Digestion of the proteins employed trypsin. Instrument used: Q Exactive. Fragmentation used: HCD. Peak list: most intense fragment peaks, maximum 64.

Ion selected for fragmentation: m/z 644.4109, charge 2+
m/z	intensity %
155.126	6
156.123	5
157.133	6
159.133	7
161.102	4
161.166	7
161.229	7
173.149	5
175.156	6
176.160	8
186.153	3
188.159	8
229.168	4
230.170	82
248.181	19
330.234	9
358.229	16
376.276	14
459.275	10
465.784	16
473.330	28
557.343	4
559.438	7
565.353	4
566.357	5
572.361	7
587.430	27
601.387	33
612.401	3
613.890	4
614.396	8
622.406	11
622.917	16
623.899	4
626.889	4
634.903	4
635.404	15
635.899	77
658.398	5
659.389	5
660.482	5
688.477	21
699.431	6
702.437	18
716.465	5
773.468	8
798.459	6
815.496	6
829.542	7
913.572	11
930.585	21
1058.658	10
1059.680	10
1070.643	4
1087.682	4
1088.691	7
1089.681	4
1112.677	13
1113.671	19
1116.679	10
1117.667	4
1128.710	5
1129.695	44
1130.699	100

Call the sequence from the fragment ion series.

Taking the precursor at m/z 644.4109 with its charge of 2+, we get a neutral mass of 1286.807 Da.

From a start of water plus a proton (19.018), the y ions read from the C-terminal end:
y1 376.276: +357.258 = K(+229.16)
y2 473.330: +97.054 = P
y4 716.465: +243.135 = a mass that would fit R + S
y5 829.542: +113.077 = L/I
y6 930.585: +101.043 = T
Between the last y ion and the whole peptide (MH+): 357.23 = Q with the terminal +229.16

We read the b series from the N-terminus, starting from a proton (1.007):
b1 358.229: +357.222 = Q with the terminal +229.16
b2 459.275: +101.046 = T
b3 572.361: +113.086 = L/I
b4 659.389: +87.028 = S
b5 815.496: +156.107 = R
Remainder from the last b ion to MH+ minus water: 454.31 = a mass that would fit K(+229.16) + P

The peptide comes out as (tmt)-QTISRPK(tmt), calculated mass 1286.808 Da. These steps cannot tell L from I.

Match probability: 99%
Marked peaks:
ion	m/z
y1	376.276
y2	473.330
y4	716.465
y5	829.542
y6	930.585
b1	358.229
b2	459.275
b3	572.361
b4	659.389
b5	815.496
y3-NH3	612.401
y4-NH3	699.431
y6-NH3	913.572
b5-NH3	798.459
a1	330.234
p-H2O++	635.404
p-NH3++	635.899
cleaved tag	230.170